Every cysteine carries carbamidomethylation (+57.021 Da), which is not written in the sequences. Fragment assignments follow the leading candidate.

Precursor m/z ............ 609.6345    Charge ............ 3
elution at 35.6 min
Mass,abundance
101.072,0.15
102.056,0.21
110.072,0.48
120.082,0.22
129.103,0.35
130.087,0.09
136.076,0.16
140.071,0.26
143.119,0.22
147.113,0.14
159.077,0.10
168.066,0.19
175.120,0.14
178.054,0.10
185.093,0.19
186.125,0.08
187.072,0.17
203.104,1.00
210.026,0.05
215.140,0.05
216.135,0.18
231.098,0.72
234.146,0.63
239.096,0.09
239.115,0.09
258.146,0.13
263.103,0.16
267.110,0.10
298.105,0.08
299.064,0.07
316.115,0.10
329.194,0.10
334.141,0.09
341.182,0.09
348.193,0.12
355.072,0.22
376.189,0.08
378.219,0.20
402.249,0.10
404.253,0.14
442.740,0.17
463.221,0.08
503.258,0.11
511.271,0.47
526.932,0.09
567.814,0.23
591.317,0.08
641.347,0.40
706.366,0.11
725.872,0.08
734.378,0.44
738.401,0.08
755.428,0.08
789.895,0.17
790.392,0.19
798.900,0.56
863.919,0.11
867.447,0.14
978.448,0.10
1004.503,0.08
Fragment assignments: 175.12 = y1 +R; 329.19 = y3 +GP; 755.43 = y8; 378.22 = y8^2; 442.74 = y9^2 +E; 511.27 = y10^2 +H; 567.81 = y11^2 +L; 641.35 = y12^2 +F; 734.38 = y14^2 +GE; 798.90 = y15^2 +E; 231.10 = b2 +TE; 738.40 = y8-17; 867.45 = y9-17; 1004.50 = y10-17; 725.87 = y14-17^2; 789.90 = y15-18^2; 790.39 = y15-17^2; 203.10 = a2; 159.08 = int. EG-28; 187.07 = int. EG; 239.12 = int. HE-28; 267.11 = int. HE; 298.11 = int. EEG-18; 316.12 = int. EEG; 334.14 = int. GEF; 102.06 = immonium E; 110.07 = immonium H; 120.08 = immonium F
Proposed peptide: TEEGEFLHEGGGVRGPR (near certain, 99%)
Theoretical neutral mass: 1825.8707 Da; Precursor mass error: +6.0 ppm; Matched intensity: 59%; Protein match: Fibrinogen alpha chain (FGA, A0A3Q2HTG2); Location: 19-35; Species: Equus caballus; Measured neutral mass: 1825.882 Da; Specificity: one end was not made by the enzyme; Stretches of unproven order: T1-E2, G4-E5, G10-R14, G15-P16

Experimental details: Sample from Equus caballus. Recorded for this sample: material: synovial fluid; extract: ProteoMiner depleted. Protease used: trypsin. MS instrument: Q Exactive.